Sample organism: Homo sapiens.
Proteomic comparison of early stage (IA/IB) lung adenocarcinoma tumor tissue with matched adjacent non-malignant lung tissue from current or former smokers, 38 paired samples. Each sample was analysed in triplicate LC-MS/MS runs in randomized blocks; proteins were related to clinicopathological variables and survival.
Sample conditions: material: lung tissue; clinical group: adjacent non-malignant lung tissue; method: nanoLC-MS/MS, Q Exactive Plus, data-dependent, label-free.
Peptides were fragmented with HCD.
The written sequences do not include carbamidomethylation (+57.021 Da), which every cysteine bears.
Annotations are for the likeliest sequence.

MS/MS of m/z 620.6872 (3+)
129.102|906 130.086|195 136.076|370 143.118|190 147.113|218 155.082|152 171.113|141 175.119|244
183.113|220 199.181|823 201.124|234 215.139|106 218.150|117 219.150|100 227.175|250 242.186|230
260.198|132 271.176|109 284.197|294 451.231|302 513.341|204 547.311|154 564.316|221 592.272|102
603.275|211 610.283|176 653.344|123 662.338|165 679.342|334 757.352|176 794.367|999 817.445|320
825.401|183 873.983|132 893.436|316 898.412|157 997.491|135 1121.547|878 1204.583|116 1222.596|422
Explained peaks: 147.113 (y1 +K), 260.198 (y2 +L), 547.311 (y5 +ASE), 662.338 (y6 +D), 825.401 (y7 +Y), 1121.547 (y10 +PAQ), 1222.596 (y11 +T), 817.445 (y15^2), 873.983 (y16^2 +L), 227.175 (b2 +IL), 284.197 (b3 +G), 129.102 (y1-H2O), 130.086 (y1-NH3), 242.186 (y2-H2O), 1204.583 (y11-H2O), 199.181 (a2), 143.118 (int(LG-CO)), 171.113 (int(LG)), 136.076 (immonium Y)
Top candidate: ILGLLKTPAQYDASELK
Certainty: high
Modifications: none
Elemental formula: C85H142N20O26
Calculated monoisotopic mass: 1859.0404 Da
Matched intensity: 56%
Bond coverage: 10 of 16
Residues the ladder does not order: L4-K6, P8-Q10, A13-E15